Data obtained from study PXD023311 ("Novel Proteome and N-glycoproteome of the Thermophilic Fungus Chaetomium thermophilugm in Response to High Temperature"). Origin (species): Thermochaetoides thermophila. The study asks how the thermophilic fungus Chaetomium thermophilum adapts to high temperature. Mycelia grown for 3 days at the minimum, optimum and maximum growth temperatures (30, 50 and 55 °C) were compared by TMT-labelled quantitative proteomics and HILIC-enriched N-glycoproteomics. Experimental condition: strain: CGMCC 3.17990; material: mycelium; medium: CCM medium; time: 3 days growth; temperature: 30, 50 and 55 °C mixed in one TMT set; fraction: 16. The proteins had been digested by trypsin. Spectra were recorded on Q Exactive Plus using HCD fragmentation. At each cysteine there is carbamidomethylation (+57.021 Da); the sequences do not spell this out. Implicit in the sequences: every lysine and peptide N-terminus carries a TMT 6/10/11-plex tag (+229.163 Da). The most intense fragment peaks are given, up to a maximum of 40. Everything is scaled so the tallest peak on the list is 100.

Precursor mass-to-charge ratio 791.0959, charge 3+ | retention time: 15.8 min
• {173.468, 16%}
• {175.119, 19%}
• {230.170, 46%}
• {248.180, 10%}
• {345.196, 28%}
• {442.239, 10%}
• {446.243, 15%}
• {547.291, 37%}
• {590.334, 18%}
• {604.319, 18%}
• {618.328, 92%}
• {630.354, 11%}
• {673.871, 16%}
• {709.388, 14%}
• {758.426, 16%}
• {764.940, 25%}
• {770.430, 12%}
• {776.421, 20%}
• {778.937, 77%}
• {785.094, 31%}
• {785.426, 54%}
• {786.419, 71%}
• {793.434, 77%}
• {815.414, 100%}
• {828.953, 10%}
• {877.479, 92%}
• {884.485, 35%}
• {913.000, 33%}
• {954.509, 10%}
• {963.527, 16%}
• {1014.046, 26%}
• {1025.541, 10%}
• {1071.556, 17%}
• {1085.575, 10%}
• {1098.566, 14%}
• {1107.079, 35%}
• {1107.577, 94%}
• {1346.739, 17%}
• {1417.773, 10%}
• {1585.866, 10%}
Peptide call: DTTAPAPAASSKPNPFGGAR [almost certain, 99%]
Mods: only the fixed ones | Formula: C98[13C]8H169N27[15N]2O32 | Precursor mass error: -1.6 ppm | Intensity explained: 80% | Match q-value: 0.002 | Protein match: Translation initiation factor 4B-like protein (CTHT_0026950, G0S6U9) | Protein positions: 322-341 | Species: Chaetomium thermophilum | Neutral mass: 2370.266 Da
Fragment assignments: 815.414 (y8) | 618.328 (b4) | 877.479 (y16++) | 793.434 (y14++) | 778.937 (b12++) | 786.419 (b6) | 785.426 (prec-NH3+++) | 230.170 (intact tag) | 547.291 (b3) | 884.485 (b14++) | 913.000 (y17++) | 785.094 (prec-H2O+++) | 345.196 (b1) | 1014.046 (y19++) | 175.119 (y1) | 604.319 (y6) | 590.334 (a4) | 1346.739 (y11) | 963.527 (y18++) | 673.871 (y11++) | 758.426 (a6) | 446.243 (b2) | 709.388 (y12++) | 770.430 (b12-NH3++) | 630.354 (y10++) | 954.509 (b8) | 1025.541 (b9) | 1585.866 (y14) | 828.953 (y15++) | 1417.773 (y12)